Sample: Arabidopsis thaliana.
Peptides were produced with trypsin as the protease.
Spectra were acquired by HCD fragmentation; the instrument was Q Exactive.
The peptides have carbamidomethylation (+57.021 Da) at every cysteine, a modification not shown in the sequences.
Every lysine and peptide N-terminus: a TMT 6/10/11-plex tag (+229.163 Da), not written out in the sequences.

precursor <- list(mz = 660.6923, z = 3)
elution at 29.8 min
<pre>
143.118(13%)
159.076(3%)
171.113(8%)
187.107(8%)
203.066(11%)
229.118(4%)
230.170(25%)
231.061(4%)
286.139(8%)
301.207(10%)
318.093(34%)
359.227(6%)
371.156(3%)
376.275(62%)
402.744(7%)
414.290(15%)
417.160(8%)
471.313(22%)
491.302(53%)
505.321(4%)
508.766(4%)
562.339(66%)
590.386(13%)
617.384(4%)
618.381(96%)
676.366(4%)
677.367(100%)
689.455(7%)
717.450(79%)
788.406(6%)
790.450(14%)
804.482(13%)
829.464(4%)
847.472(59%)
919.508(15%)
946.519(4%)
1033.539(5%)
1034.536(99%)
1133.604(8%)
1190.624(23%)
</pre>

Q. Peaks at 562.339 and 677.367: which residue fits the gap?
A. That is a gap of 115.028, so it matches aspartate (D) (residue mass 115.027).

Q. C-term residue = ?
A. Lysine, symbol K.

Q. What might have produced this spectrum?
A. AIGFVSDDVGLDADK
Certainty: very high
Next best: none found

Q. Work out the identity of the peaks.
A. 143.118 [int IG-CO]; 171.113 [int IG]; 187.107 [int VS]; 203.066 [int SD]; 229.118 [int LD]; 230.170 [cleaved tag]; 231.061 [int DD]; 286.139 [int GLD]; 301.207 [b1]; 318.093 [int SDD]; 376.275 [y1]; 414.290 [b2]; 417.160 [int VSDD]; 471.313 [b3]; 491.302 [y2]; 562.339 [y3]; 590.386 [a4]; 618.381 [b4]; 677.367 [y4]; 689.455 [a5]; 717.450 [b5]; 790.450 [y5]; 804.482 [b6]; 829.464 [y6-H2O]; 847.472 [y6]; 919.508 [b7]; 1034.536 [b8]; 1133.604 [b9]; 1190.624 [b10]

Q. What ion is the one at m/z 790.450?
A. At m/z 790.450 the ion is y5, which denotes the last 5 residues (LDADK), charge 1+.

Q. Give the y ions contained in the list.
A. y1, y2, y3, y4, y5 and y6.

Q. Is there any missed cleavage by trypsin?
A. Zero.